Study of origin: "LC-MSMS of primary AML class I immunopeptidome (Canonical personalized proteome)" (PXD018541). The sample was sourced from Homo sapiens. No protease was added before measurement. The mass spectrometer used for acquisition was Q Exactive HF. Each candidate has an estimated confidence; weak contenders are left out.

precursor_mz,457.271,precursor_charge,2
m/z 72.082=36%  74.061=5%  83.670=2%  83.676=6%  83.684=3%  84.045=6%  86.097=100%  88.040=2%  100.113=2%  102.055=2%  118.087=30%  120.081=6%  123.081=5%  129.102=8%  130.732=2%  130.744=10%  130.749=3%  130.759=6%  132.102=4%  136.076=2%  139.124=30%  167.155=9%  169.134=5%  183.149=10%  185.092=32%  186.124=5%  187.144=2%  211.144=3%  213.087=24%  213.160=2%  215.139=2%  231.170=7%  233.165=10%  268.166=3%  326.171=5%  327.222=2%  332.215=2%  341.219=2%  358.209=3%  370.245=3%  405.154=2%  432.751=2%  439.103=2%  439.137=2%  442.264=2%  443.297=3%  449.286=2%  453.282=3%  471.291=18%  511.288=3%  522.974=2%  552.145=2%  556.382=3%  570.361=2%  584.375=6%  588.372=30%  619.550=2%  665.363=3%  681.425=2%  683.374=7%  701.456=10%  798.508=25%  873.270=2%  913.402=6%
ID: DPIGKATLV
Conf.: 99%
Modified residues: none; Chemical formula: C41H72N10O13; Theoretical neutral mass: 912.5280 Da; Explained intensity: 66%; Protein match: Programmed cell death 6-interacting protein (PDCD6IP, Q8WUM4); Location: 330-338; Measured neutral mass: 912.527 Da
Fragment ions: 72.082: V immonium | 74.061: T immonium | 86.097: L/I immonium | 88.040: a1 | 118.087: y1 | 183.149: PI-CO internal | 185.092: a2 | 186.124: GK internal | 187.144: TL-CO internal | 211.144: PI internal | 213.087: b2 | 213.160: y2-H2O | 215.139: TL internal | 231.170: y2 | 268.166: PIG internal | 326.171: b3 | 332.215: y3 | 358.209: GKAT internal | 370.245: IGKA internal | 511.288: b5 | 570.361: y6-H2O | 588.372: y6 | 665.363: b7-H2O | 683.374: b7 | 701.456: y7 | 798.508: y8